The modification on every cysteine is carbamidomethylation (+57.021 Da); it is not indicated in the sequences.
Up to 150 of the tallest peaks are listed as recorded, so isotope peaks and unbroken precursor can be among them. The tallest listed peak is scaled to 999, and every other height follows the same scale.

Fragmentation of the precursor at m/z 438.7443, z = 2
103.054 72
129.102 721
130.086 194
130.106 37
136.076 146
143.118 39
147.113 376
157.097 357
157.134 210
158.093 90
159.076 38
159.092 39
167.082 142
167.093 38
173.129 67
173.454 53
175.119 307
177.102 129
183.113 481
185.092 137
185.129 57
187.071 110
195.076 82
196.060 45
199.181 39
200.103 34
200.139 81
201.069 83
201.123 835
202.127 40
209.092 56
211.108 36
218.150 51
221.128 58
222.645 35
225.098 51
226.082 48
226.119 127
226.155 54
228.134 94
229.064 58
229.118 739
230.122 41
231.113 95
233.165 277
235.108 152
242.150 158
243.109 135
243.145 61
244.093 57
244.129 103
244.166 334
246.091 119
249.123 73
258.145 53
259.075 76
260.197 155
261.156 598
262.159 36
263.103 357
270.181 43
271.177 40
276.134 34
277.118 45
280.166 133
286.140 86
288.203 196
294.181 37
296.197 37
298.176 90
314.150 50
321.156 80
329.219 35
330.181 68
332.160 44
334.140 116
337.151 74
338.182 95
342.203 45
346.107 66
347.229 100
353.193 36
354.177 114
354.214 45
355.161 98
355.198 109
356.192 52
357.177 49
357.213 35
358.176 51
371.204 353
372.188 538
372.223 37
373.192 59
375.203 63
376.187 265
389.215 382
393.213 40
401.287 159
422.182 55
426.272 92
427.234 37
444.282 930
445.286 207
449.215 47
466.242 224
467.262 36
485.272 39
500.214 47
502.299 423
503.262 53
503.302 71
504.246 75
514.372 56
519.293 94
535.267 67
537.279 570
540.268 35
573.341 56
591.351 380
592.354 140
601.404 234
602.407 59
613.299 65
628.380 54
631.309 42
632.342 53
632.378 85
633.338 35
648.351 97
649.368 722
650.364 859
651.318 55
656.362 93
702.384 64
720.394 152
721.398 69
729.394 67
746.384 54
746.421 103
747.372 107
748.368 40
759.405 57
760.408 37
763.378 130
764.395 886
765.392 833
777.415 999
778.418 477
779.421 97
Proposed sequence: VGEFPSIK
Conf.: 90%
Other candidates: VGEFPSLK [5%]
These differ only by I and L, which have the same mass.
Mods: none; Calculated mass: 875.4753 Da; Error: -1.4 ppm; Explained intensity: 28%; Cleavages seen: 7 of 7; Order taken from the database: none
Assigned peaks under the best match: 129.102 = a2, 130.086 = y1-NH3, 130.106 = a2 isotope, 147.113 = y1, 157.097 = b2, 222.645 = y4 2+, 258.145 = a3, 260.197 = y2, 280.166 = PSI-H2O internal, 286.140 = b3, 298.176 = PSI internal, 314.150 = FPS-H2O internal, 329.219 = y3-H2O, 332.160 = FPS internal, 334.140 = GEF internal, 347.229 = y3, 389.215 = y7 2+, 426.272 = y4-H2O, 444.282 = y4, 445.286 = y4 isotope, 573.341 = y5-H2O, 591.351 = y5, 592.354 = y5 isotope, 702.384 = y6-H2O, 720.394 = y6, 721.398 = y6 isotope, 759.405 = y7-H2O, 760.408 = y7-H2O isotope, 777.415 = y7, 778.418 = y7 isotope, 779.421 = y7 2nd isotope
Likely interfering peptide: LDLAQYR (2+, m/z 439.74): 175.119 = y1, 229.118 = b2, 338.182 = y2, 342.203 = b3, 466.242 = y3, 537.279 = y4, 650.364 = y5, 765.392 = y6

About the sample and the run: The study's record names Sulfurospirillum multivorans and Sulfurospirillum cavolei NBRC 109482. Sample details: material: cells; extract: crude extract, short SDS gel cleanup. Enzymatic digestion was performed using trypsin. MS instrument: Orbitrap Fusion | fragmentation: HCD.